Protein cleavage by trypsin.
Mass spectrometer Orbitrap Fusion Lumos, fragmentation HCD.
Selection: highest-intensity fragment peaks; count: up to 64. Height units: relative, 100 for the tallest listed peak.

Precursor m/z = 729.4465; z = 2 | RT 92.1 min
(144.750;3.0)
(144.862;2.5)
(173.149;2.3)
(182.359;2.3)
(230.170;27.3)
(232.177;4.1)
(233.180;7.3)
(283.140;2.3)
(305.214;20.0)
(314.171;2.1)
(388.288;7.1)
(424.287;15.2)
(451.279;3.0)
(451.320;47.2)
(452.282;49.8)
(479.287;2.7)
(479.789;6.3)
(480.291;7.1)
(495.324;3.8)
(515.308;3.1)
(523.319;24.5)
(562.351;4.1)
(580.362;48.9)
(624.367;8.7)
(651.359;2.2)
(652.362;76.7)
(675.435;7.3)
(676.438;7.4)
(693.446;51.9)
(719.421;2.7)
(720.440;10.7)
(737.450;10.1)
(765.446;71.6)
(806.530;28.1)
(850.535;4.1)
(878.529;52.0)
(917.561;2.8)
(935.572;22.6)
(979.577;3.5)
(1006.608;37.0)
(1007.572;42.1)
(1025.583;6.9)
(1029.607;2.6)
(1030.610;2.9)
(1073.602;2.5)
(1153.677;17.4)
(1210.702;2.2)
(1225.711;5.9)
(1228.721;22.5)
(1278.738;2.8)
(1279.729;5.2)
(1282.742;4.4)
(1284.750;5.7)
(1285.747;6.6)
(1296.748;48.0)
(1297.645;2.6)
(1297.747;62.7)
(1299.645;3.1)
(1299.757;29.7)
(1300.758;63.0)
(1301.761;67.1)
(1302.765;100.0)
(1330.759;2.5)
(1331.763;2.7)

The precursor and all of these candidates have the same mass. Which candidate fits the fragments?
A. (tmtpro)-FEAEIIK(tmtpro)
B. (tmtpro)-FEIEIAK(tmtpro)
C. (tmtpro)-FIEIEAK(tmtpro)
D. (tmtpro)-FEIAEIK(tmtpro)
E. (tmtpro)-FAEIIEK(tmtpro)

E - (tmtpro)-FAEIIEK(tmtpro). Matches among the b and y ions: 6 for A, 4 for B, 4 for C, 6 for D and 12 for E.

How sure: 0.99
Peak labels:
ion	m/z
y(1)	451.32
y(2)	580.36
y(3)	693.45
y(4)	806.53
y(5)	935.57
y(6)	1006.61
b(1)	452.28
b(2)	523.32
b(3)	652.36
b(4)	765.45
b(5)	878.53
b(6)	1007.57
y(2)-H2O	562.35
y(3)-H2O	675.44
y(5)-H2O	917.56
a(1)	424.29
a(2)	495.32
a(3)	624.37
a(4)	737.45
a(5)	850.54
a(6)	979.58
precursor-H2O(2+)	720.44
int(AEI)	314.17
tag ion	305.21